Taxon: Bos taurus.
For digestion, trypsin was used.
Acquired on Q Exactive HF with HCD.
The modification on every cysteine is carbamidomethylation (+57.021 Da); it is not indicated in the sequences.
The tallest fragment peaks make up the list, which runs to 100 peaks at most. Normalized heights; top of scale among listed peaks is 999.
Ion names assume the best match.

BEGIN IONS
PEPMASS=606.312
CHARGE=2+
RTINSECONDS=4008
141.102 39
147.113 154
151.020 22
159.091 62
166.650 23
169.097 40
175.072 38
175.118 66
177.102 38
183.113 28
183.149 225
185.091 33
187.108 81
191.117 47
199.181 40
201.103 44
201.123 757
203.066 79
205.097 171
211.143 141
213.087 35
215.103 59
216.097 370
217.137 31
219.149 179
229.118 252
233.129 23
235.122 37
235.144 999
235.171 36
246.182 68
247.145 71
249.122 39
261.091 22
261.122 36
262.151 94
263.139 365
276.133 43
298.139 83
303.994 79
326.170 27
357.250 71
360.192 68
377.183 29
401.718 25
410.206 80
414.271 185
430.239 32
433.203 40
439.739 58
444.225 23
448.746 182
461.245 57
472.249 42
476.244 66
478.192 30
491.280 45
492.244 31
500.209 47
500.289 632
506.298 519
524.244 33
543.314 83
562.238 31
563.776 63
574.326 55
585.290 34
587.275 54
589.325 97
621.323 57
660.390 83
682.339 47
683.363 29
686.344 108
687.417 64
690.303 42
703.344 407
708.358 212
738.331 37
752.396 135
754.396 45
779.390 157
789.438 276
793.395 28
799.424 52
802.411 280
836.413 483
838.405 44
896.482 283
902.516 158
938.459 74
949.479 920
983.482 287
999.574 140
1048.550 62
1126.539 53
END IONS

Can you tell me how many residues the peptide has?
10 residues.

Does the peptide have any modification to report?
No, nothing to report.

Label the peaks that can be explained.
y1 +K 147.113; y3 +PL 357.250; y4 +G 414.271; y5 +E 543.314; y6 +C 703.344; y7 +V 802.411; y8 +F 949.479; y9 +V 1048.550; b2 +YV 263.139; b3 +F 410.206; a2 235.144

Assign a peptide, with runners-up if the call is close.
YVFVCEGPLK
Probability correct: 99%
Also possible: none

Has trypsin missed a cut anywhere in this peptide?
It has none.

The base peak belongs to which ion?
That peak, m/z 235.144, is a2: the first 2 residues (YV), charge 1+, minus CO.

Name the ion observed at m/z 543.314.
Ion y5 is the peak at m/z 543.314: the last 5 residues (EGPLK), charge 1+.